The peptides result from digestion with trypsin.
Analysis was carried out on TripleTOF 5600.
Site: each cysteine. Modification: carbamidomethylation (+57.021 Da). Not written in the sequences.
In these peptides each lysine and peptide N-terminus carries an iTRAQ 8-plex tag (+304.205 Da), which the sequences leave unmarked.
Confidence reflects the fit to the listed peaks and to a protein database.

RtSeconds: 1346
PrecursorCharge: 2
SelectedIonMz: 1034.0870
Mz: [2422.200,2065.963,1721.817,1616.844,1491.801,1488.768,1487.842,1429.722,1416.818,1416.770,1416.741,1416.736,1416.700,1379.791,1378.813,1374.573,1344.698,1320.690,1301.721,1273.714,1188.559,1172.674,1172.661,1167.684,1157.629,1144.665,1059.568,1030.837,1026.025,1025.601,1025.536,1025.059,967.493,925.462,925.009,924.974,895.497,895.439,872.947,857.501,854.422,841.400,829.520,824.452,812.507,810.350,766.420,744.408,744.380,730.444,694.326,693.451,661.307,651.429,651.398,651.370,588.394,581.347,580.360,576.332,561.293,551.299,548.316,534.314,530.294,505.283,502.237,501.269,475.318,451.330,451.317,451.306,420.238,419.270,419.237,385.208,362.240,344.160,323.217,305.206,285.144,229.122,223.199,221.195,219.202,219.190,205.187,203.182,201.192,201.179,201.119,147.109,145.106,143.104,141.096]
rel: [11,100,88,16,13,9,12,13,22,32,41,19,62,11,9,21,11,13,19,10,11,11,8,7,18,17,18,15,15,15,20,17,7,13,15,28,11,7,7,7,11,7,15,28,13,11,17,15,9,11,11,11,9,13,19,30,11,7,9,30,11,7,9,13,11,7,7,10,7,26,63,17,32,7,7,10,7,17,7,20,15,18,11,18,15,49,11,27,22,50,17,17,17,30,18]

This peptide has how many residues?
13 residues.

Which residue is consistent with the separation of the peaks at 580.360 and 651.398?
They sit 71.038 apart, and that matches alanine (A) (residue mass 71.037).

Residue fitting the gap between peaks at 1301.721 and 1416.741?
The separation is 115.020, consistent with aspartate (D) at residue mass 115.027.

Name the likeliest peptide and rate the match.
1. DRPALAMIEDAEK (99%)

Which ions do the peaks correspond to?
y1: 451.317
b10: 1416.741
b1: 420.238
b9^2: 651.370
b2: 576.332
y12^2: 824.452
b9: 1301.721
y3: 651.398
prec-H2O^2: 1025.059
y4: 766.420
b12: 1616.844
b11^2: 744.408
a5: 829.520
y11: 1491.801
b8: 1172.674
b7^2: 530.294
y7-H2O^2: 561.293
a9: 1273.714
y2: 580.360
b5: 857.501

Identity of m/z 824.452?
Peak at m/z 824.452, assigned y12^2: the last 12 residues (RPALAMIEDAEK), charge 2+.